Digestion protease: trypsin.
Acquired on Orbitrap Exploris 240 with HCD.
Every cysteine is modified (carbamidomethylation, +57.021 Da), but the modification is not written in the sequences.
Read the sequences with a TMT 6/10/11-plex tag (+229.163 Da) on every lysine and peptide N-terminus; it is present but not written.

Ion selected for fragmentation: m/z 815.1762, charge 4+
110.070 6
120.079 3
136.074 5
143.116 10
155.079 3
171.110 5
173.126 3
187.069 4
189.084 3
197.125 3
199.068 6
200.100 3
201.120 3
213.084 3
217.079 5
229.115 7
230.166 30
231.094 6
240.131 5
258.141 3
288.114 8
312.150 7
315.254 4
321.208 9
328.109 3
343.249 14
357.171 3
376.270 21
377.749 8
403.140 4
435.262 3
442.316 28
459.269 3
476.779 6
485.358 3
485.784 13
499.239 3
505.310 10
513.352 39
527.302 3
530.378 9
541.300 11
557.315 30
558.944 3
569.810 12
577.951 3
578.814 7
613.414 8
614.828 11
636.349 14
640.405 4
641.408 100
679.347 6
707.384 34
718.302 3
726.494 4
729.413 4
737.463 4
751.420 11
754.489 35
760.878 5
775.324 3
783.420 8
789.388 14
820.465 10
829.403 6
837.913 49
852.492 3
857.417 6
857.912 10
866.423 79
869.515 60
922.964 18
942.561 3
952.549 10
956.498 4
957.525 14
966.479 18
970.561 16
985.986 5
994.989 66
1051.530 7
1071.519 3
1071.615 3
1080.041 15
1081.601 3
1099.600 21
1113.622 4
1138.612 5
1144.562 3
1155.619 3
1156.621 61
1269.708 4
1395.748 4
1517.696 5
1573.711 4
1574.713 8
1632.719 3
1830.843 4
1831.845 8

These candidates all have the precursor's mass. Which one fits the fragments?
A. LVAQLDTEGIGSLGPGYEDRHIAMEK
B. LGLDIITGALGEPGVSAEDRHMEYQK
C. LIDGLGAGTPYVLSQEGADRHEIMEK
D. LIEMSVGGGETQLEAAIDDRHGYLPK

A, sequence LVAQLDTEGIGSLGPGYEDRHIAMEK. Matched b and y ion counts: 32 for A, 3 for B, 6 for C and 2 for D.

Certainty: firm
Fragment ions: 110.070 (immonium H); 136.074 (immonium Y); 143.116 (VA-CO internal); 155.079 (GP internal); 171.110 (VA internal); 173.126 (SL-CO internal); 187.069 (EG internal); 189.084 (DT-CO internal); 199.068 (DT-H2O internal); 200.100 (AQ internal); 201.120 (SL internal); 213.084 (TE-H2O internal); 217.079 (DT internal); 229.115 (LD internal); 230.166 (cleaved tag); 231.094 (TE internal); 240.131 (IGS-H2O internal); 258.141 (IGS internal); 288.114 (TEG internal); 315.254 (a1); 343.249 (b1); 357.171 (QLD internal); 376.270 (y1); 403.140 (DTEG internal); 442.316 (b2); 485.358 (a3); 505.310 (y2); 513.352 (b3); 557.315 (y7²⁺); 558.944 (y12³⁺); 577.951 (y13³⁺); 613.414 (a4); 614.828 (y8²⁺); 636.349 (y3); 641.408 (b4); 679.347 (y9²⁺); 707.384 (y4); 718.302 (PGYEDR internal); 726.494 (a5); 737.463 (b5-NH3); 754.489 (b5); 760.878 (y10²⁺); 789.388 (y11²⁺); 820.465 (y5); 829.403 (y12-NH3²⁺); 837.913 (y12²⁺); 852.492 (b6-NH3); 857.417 (y13-H2O²⁺); 857.912 (y13-NH3²⁺); 866.423 (y13²⁺); 869.515 (b6); 922.964 (y14²⁺); 942.561 (a7); 952.549 (b7-H2O); 957.525 (y6); 966.479 (y15²⁺); 970.561 (b7); 985.986 (y16-H2O²⁺); 994.989 (y16²⁺); 1051.530 (y17²⁺); 1071.519 (y18-NH3²⁺); 1080.041 (y18²⁺); 1081.601 (b8-H2O); 1099.600 (b8); 1113.622 (y7); 1138.612 (b9-H2O); 1144.562 (y19²⁺); 1156.621 (b9); 1269.708 (b10); 1395.748 (b12-H2O)